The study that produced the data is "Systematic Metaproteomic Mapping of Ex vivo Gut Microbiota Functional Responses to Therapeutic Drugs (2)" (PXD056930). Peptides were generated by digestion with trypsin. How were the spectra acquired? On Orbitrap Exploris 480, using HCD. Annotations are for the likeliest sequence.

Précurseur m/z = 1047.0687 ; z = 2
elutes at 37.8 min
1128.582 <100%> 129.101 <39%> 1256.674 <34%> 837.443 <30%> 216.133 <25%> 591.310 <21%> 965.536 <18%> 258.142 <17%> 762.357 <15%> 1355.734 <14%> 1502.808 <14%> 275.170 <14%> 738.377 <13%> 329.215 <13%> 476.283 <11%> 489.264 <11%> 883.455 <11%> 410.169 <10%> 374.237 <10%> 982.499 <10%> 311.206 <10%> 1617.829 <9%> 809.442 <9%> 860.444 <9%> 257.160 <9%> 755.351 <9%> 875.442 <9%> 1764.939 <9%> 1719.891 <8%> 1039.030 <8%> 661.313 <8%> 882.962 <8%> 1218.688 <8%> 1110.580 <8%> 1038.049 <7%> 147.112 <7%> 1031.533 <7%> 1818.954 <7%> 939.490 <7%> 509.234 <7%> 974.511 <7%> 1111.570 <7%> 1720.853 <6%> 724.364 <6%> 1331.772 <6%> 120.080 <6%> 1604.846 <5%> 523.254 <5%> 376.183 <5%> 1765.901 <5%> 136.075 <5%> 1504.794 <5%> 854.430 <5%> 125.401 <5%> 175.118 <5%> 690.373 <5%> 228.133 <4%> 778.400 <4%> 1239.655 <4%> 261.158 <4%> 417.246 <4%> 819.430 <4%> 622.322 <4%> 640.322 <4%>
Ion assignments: 120.080 is immonium F, 129.101 is y1-18, 147.112 is y1, 216.133 is b2, 228.133 is int VQ, 257.160 is y2-18, 258.142 is y2-17, 261.158 is int IF, 275.170 is y2, 311.206 is b3-18, 329.215 is b3, 374.237 is y3, 376.183 is int IFD, 410.169 is int FDF, 476.283 is b4, 489.264 is y4, 509.234 is int FDFV, 523.254 is int IFDF, 591.310 is b5, 661.313 is y6, 738.377 is b6, 762.357 is y7, 819.430 is b7-18, 837.443 is b7, 860.444 is b16^2+, 875.442 is y8, 882.962 is y16^2+, 939.490 is y17^2+, 965.536 is b8, 974.511 is y9, 1031.533 is y10, 1038.049 is precursor-18^2+, 1110.580 is y11-18, 1128.582 is y11, 1218.688 is b11, 1239.655 is y12-17, 1256.674 is y12, 1331.772 is b12, 1355.734 is y13, 1502.808 is y14, 1604.846 is b15, 1617.829 is y15, 1719.891 is b16, 1818.954 is b17
Peptide candidates:
#1 SKIFDFVKPGVITGDDVQK (confidence 0.99)
Calculated monoisotopic mass: 2092.1205 Da | Measured neutral mass: 2092.123 Da